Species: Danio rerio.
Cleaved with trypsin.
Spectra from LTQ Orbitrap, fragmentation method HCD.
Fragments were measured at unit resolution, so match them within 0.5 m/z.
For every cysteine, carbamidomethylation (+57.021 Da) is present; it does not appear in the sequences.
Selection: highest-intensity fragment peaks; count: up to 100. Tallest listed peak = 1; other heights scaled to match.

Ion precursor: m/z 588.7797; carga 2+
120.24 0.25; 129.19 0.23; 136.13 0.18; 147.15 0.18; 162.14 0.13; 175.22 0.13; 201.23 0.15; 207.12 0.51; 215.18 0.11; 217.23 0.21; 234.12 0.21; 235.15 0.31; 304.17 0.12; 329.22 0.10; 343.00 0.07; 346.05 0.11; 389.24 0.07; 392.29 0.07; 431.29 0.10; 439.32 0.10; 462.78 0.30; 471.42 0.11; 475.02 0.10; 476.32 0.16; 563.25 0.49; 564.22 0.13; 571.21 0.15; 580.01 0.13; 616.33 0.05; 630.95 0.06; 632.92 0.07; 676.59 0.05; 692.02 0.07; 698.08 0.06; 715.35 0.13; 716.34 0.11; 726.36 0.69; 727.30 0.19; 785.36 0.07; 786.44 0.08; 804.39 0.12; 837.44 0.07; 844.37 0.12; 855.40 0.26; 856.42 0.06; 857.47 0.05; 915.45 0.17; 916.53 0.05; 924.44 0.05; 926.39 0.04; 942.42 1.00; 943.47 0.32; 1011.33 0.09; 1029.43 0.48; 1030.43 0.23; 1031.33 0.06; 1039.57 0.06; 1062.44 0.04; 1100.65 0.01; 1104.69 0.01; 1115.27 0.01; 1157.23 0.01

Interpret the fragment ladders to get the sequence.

Precursor (2+) at m/z 588.7797: neutral mass 1175.545 Da.

Reading the y ions from the C-terminus, with water plus a proton (19.018) as the start:
y1 175.22: +156.20 = R
y3 389.24: +214.02 = possibly D + V, or L/I + T (order not shown)
y4 476.32: +87.08 = S
y5 563.25: +86.93 = S
y6 726.36: +163.11 = Y
y7 855.40: +129.04 = E
y8 942.42: +87.02 = S
y9 1029.43: +87.01 = S
Last y -> MH+ (whole peptide): 147.12 = F

Combined: FSSEYSS{214.02}R. These steps give only the mass of each gap.

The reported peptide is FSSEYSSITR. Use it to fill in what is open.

IT weighs 214.132, for the gap of 214.02.
Its calculated mass is 1175.546 Da, and the precursor gives 1175.545.

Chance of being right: 99%
Peak identities: 942.42 is y8, 726.36 is y6, 207.12 is a2, 563.25 is y5, 1029.43 is y9, 943.47 is y8 M+1, 235.15 is b2, 462.78 is y8-H2O++, 855.40 is y7, 1030.43 is y9 M+1, 727.30 is y6 M+1, 136.13 is Imm-Y, 476.32 is y4, 580.01 is p-H2O++, 175.22 is y1, 564.22 is y5 M+1, 304.17 is b3-H2O, 837.44 is y7-H2O, 389.24 is y3, 856.42 is y7 M+1, 924.44 is y8-H2O